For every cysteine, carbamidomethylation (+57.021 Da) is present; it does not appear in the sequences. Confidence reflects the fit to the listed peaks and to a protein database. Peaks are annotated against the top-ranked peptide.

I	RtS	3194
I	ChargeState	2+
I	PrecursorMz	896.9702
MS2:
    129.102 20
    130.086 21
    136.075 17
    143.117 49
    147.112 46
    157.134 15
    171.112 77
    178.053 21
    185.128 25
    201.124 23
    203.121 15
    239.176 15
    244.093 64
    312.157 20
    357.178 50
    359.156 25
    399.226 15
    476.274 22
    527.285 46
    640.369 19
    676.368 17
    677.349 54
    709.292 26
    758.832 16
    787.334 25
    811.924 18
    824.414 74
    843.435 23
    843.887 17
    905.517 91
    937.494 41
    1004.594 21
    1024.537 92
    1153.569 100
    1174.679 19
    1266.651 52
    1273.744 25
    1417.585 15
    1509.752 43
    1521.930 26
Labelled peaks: 147.112 [y1 +K], 476.274 [y4 +SLE], 677.349 [y6 +NS], 824.414 [y7 +F], 937.494 [y8 +L], 1024.537 [y9 +S], 1153.569 [y10 +E], 1266.651 [y11 +L], 1509.752 [y13 +DQ], 811.924 [y14^2 +I], 171.112 [b2 +VA], 399.226 [b4 +ID], 527.285 [b5 +Q], 640.369 [b6 +L], 129.102 [y1-H2O], 130.086 [y1-NH3], 143.117 [a2], 157.134 [int. AI-CO], 185.128 [int. AI], 201.124 [int. SL], 244.093 [int. DQ], 357.178 [int. IDQ]
First choice: VAIDQLESLFNSSLEK
Certainty: 99%
Modifications: none | Matched intensity: 69% | Species: Dictyostelium discoideum | Precursor neutral mass: 1791.926 Da

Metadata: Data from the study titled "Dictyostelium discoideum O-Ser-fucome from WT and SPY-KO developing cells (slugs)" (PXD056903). Organism of origin: Dictyostelium discoideum. Conditions of this sample: strain: AX3; genotype: wild type; treatment: immunoprecipitation with anti-O-Ser-fucose antibody; extract: anti-FOS immunoprecipitate. Protein cleavage by trypsin. Instrument: Q Exactive Plus (fragmentation by HCD).